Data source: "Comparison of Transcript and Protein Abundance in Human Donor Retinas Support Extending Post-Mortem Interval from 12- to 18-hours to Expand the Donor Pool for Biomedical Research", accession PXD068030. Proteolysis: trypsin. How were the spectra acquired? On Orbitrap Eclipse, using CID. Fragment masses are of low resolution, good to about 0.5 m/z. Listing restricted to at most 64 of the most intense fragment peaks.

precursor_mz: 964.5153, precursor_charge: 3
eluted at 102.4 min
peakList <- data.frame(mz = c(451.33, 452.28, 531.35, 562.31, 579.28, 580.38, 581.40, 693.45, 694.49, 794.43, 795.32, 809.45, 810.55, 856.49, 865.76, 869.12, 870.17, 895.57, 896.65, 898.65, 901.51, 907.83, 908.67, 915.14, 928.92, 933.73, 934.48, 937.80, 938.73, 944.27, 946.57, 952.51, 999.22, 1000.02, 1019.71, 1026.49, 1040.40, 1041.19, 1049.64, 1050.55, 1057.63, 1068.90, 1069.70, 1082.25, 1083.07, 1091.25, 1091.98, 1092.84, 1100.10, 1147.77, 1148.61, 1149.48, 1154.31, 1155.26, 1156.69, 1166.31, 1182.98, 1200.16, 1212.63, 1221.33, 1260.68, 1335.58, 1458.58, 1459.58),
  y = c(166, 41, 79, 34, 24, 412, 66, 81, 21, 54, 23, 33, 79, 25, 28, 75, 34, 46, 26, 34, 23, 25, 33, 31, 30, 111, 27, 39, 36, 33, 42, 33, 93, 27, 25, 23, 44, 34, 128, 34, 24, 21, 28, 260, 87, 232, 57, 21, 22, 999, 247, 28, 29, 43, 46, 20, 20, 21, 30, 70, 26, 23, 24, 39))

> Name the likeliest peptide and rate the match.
{"[TMTpro]-LIPEM[Oxidation]DQIFTEVEMTTLEK[TMTpro]": "99%"}

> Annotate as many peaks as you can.
1147.77,b17-H2O^2 or b7
580.38,y2
1091.25,b16-H2O^2
451.33,y1
1049.64,b15^2
933.73,b13^2
999.22,b14^2
693.45,y3
531.35,b2
581.40,y2 M+1
794.43,y4
895.57,y5
1156.69,b17^2
452.28,y1 M+1
562.31,y2-H2O
1260.68,b8
896.65,y5 M+1
795.32,y4 M+1
1100.10,b16^2
694.49,y3 M+1